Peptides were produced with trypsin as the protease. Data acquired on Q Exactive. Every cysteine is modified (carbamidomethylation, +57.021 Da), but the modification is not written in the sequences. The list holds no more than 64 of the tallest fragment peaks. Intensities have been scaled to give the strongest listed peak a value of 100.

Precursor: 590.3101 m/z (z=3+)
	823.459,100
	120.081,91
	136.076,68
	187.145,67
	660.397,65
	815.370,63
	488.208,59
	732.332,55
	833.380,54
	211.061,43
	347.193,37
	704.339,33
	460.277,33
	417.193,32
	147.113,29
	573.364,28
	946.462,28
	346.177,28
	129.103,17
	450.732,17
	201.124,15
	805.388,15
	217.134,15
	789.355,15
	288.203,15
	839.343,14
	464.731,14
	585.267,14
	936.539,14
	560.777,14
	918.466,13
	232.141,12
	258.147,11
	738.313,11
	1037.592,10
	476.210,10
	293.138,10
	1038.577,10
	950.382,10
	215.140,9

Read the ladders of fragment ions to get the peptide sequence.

The precursor m/z of 590.3101 at charge 3+ translates to a neutral mass of 1767.908 Da.

Beginning at water plus a proton (19.018), read the y ions from the C-terminus:
y1 147.113: +128.095 = K
y3 347.193: +200.080 = tentatively A + E, order unknown
y4 460.277: +113.084 = L/I
y5 573.364: +113.087 = L/I
y6 660.397: +87.033 = S
y7 823.459: +163.062 = Y
y8 936.539: +113.080 = L/I
y9 1037.592: +101.053 = T
From the final y ion to the full peptide (MH+): 731.32 = a gap of unknown composition

The b series is read from the N-terminus and starts from a proton (1.007):
b? 488.208: +487.201 = a gap of unknown composition
b? 585.267: +97.059 = P
b? 732.332: +147.065 = F
b? 833.380: +101.048 = T
b? 946.462: +113.082 = L/I

These singly charged ions give only part of the sequence: <487.201>PFTLYSLL<200.080>K. L = Leu or Ile.

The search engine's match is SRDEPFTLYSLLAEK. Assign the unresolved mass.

487.201 = SRDE (calculated 487.203)
200.080 = AE (calculated 200.080)
Whole peptide: calculated 1767.904 Da, measured 1767.908.

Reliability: 0.99
Peak labels: 823.459 [y7]; 120.081 [immonium F]; 136.076 [immonium Y]; 187.145 [int TL-CO]; 660.397 [y6]; 815.370 [b7-H2O]; 488.208 [b4]; 732.332 [b6]; 833.380 [b7]; 347.193 [y3]; 704.339 [a6]; 460.277 [y4]; 417.193 [b7^2]; 147.113 [y1]; 573.364 [y5]; 946.462 [b8]; 346.177 [int PFT]; 129.103 [y1-H2O]; 201.124 [int SL]; 805.388 [a7]; 464.731 [b8-H2O^2]; 585.267 [b5]; 936.539 [y8]; 918.466 [a8]; 258.147 [y2-H2O]; 1037.592 [y9]; 293.138 [b5^2]; 215.140 [int TL]